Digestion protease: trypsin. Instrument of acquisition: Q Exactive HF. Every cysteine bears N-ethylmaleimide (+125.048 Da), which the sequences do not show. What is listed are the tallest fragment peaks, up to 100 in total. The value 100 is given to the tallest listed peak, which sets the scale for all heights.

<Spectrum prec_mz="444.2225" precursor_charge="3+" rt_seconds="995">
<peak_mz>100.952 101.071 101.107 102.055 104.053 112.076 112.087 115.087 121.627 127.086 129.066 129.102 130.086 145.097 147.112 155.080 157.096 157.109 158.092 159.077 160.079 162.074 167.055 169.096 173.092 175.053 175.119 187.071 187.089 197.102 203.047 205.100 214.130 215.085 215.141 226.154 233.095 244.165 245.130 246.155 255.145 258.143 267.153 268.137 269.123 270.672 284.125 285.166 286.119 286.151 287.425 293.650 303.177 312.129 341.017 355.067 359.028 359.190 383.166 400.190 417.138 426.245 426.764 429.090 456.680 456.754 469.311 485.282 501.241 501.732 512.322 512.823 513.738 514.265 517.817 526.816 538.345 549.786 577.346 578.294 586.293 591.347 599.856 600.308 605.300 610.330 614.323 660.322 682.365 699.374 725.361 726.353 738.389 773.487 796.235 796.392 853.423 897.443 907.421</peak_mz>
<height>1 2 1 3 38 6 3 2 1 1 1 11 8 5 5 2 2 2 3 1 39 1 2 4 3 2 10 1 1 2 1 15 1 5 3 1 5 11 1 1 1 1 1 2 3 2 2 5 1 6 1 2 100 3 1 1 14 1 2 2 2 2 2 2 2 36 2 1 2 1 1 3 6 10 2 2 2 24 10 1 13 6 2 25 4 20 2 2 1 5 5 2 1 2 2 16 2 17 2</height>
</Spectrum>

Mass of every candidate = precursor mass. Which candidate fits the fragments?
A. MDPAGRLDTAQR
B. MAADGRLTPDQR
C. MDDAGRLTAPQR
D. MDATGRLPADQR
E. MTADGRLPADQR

Choice E, MTADGRLPADQR.

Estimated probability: 99%
Marked peaks:
- 175.119: y1
- 303.177: y2
- 586.293: y5
- 293.650: y5++
- 699.374: y6
- 456.754: y8++
- 514.265: y9++
- 549.786: y10++
- 600.308: y11++
- 233.095: b2
- 157.109: y1-H2O
- 158.092: y1-NH3
- 285.166: y2-H2O
- 286.151: y2-NH3
- 400.190: y3-H2O
- 215.085: b2-H2O
- 286.119: b3-H2O
- 205.100: a2
- 145.097: int(TA-CO)
- 155.080: int(TA-H2O)
- 159.077: int(AD-CO)
- 169.096: int(PA)
- 173.092: int(TA)
- 187.071: int(AD)
- 214.130: int(GR)
- 284.125: int(PAD)
- 101.071: imm. Q
- 104.053: imm. M
- 112.087: imm. R-NH3